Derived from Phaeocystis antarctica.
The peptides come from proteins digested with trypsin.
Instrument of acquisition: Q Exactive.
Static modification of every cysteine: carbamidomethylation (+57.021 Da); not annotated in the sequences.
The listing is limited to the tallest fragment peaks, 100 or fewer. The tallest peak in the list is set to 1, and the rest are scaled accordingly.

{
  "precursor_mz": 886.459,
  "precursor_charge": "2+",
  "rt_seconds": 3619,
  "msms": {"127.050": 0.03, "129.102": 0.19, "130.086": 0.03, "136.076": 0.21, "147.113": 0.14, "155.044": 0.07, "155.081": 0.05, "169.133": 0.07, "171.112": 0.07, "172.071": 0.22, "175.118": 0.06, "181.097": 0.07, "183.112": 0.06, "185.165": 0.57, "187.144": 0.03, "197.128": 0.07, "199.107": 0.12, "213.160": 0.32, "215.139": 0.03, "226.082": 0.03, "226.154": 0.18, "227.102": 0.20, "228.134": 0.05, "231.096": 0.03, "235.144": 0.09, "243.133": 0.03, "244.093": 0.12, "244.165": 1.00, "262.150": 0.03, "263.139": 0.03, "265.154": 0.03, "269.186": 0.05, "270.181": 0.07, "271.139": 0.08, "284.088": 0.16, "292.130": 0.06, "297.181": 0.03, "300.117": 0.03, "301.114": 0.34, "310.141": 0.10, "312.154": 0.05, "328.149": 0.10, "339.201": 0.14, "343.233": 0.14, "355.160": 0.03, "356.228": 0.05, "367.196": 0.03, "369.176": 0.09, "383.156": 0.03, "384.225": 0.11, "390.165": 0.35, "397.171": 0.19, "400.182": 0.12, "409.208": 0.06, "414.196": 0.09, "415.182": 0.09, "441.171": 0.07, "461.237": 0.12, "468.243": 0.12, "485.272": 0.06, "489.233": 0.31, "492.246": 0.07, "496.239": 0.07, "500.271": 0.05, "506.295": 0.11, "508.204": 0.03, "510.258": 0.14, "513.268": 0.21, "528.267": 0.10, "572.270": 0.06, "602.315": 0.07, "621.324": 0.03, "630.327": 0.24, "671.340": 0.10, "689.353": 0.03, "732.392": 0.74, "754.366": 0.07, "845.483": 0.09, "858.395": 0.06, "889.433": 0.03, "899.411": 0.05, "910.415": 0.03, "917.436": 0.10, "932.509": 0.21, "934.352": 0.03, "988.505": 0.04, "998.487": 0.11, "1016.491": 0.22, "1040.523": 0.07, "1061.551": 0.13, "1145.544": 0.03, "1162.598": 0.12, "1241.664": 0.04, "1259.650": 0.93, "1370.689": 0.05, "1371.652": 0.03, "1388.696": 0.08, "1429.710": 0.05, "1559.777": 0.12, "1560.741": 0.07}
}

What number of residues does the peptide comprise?
A total of 16 residues.

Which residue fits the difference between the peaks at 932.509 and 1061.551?
The separation is 129.042, consistent with glutamate (E) at residue mass 129.043.

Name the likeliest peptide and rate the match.
LVGNEPTESLPEYVPK, firm

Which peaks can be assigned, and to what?
m/z 244.165: y2
m/z 1259.650: y11
m/z 732.392: y6
m/z 185.165: a2
m/z 390.165: int(PEY)
m/z 301.114: int(GNE)
m/z 213.160: b2
m/z 489.233: int(PEYV)
m/z 630.327: y11++
m/z 172.071: int(GN)
m/z 513.268: b5
m/z 932.509: y8
m/z 136.076: immonium Y
m/z 227.102: int(EP)
m/z 129.102: y1-H2O
m/z 226.154: y2-H2O
m/z 147.113: y1
m/z 343.233: y3
m/z 1061.551: y9
m/z 400.182: int(VGNE)
m/z 199.107: int(PT)
m/z 1559.777: y14
m/z 1162.598: y10
m/z 244.093: int(NE)
m/z 384.225: b4
m/z 506.295: y4
m/z 328.149: int(EPT)
m/z 310.141: int(EPT-H2O)
m/z 528.267: int(PTESL)
m/z 845.483: y7
m/z 415.182: int(PTES)
m/z 235.144: int(YV-CO)
m/z 271.139: int(VGN)
m/z 1388.696: y12
m/z 197.128: int(VP)
m/z 171.112: int(PT-CO)
m/z 270.181: b3
m/z 181.097: int(PT-H2O)
m/z 169.133: int(VP-CO)
m/z 496.239: b5-NH3
m/z 1040.523: b10
m/z 485.272: a5
m/z 356.228: a4
m/z 1370.689: y12-H2O
m/z 367.196: b4-NH3
m/z 1371.652: y12-NH3
m/z 231.096: int(TE)
m/z 226.082: int(NE-H2O)
m/z 130.086: y1-NH3
m/z 910.415: b9-NH3
m/z 263.139: int(YV)
m/z 621.324: y11-H2O++

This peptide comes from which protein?
Uncharacterized protein (PANT1444_LOCUS6583, A0A7S0EBK1), residues 96 to 111.

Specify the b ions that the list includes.
b2, b3, b4, b5 and b10.